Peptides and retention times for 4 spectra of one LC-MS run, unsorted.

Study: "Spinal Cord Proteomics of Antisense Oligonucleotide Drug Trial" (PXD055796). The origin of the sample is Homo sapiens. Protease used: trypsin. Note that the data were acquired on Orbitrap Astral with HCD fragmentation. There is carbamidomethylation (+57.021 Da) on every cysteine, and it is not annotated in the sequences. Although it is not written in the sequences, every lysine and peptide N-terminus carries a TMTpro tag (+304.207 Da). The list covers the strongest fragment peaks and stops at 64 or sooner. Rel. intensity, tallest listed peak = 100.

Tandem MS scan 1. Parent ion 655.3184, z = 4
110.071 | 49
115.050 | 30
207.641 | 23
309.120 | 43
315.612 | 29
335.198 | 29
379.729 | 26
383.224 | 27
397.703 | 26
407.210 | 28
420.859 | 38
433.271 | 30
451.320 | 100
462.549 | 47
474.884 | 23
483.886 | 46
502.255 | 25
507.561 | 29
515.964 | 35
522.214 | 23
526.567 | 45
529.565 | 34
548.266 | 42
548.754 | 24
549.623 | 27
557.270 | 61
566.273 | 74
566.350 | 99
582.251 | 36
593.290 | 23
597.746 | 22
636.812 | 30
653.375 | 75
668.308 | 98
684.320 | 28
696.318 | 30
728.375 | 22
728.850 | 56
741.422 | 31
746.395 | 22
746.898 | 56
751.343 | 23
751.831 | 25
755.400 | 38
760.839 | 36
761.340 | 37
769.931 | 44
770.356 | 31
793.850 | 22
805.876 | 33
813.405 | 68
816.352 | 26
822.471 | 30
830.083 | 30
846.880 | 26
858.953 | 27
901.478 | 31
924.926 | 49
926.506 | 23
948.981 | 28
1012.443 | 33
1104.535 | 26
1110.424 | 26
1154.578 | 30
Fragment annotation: 110.07 (imm. H); 407.21 (y4^2); 451.32 (y1); 557.27 (b7-H2O^2); 566.27 (b7^2); 566.35 (y2); 653.38 (y3); 668.31 (b9^2); 741.42 (b4); 751.83 (b11-H2O^2); 760.84 (b11^2); 761.34 (b11^2+i); 813.41 (y4); 846.88 (b13^2); 926.51 (y5)
First choice: HLDACETM[Oxidation]GNATAICSDK - firm, 99%
Elution time: 3.1 minutes

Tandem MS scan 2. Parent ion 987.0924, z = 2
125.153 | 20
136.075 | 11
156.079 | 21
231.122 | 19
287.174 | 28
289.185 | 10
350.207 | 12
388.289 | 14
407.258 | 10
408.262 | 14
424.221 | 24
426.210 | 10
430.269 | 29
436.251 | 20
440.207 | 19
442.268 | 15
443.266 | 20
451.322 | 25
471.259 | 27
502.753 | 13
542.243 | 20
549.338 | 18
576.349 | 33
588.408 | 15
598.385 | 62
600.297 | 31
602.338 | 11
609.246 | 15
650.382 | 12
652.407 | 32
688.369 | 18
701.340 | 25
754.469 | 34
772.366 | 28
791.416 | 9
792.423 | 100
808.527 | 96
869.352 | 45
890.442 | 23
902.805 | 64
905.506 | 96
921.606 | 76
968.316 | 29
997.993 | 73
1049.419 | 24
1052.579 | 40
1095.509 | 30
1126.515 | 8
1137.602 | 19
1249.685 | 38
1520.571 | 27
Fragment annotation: 408.26 (a1); 436.25 (b1); 451.32 (y1); 549.34 (b2); 598.39 (y2); 650.38 (a3); 792.42 (b4); 808.53 (y4); 905.51 (b5); 921.61 (y5); 1052.58 (b6)
First choice: MLENIFLPLFK - firm, 99%
Elution time: 16.8 minutes

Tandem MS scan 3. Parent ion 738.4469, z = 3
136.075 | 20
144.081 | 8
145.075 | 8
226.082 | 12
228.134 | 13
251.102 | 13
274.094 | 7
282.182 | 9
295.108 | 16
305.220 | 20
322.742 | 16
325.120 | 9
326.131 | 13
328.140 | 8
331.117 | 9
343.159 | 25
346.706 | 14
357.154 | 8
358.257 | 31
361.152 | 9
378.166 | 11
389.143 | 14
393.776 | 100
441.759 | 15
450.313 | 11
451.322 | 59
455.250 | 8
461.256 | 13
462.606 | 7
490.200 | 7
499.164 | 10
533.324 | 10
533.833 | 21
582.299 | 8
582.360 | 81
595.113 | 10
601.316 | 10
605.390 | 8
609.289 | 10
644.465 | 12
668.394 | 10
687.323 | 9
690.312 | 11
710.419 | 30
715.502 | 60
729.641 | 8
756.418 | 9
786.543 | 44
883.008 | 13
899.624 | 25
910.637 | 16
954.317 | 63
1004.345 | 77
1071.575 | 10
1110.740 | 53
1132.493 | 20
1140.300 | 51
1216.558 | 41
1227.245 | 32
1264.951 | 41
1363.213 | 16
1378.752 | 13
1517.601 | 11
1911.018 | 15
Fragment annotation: 136.08 (imm. Y); 343.16 (VQD internal); 378.17 (DYV internal); 451.32 (y1); 582.36 (y2); 644.47 (b3); 710.42 (y3); 715.50 (b4); 786.54 (b5); 899.62 (b6)
First choice: LLLAALVQDYVQMK - firm, 99%
Elution time: 17.0 minutes

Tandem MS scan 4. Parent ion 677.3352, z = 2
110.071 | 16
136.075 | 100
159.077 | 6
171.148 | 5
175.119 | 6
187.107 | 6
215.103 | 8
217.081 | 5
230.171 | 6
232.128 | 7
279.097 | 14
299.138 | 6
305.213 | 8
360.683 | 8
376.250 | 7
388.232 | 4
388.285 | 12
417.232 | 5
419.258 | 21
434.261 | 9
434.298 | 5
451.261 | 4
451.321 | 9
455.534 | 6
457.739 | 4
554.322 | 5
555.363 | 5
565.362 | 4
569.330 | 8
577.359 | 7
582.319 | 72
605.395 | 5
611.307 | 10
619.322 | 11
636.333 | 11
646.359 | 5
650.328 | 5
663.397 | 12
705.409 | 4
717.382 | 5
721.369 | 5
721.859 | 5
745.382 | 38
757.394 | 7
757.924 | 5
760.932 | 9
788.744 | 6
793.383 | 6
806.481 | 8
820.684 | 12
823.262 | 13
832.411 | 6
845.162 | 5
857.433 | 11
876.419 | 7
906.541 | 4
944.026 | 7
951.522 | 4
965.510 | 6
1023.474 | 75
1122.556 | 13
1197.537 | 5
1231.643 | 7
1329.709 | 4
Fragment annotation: 136.08 (imm. Y); 215.10 (y2-NH3); 232.13 (y2); 279.10 (YD internal); 305.21 (whole tag); 419.26 (b1); 554.32 (a2); 582.32 (b2); 717.38 (a3); 745.38 (b3); 1023.47 (b5); 1122.56 (b6)
First choice: NYYYDVVN - good, 90%
Elution time: 7.0 minutes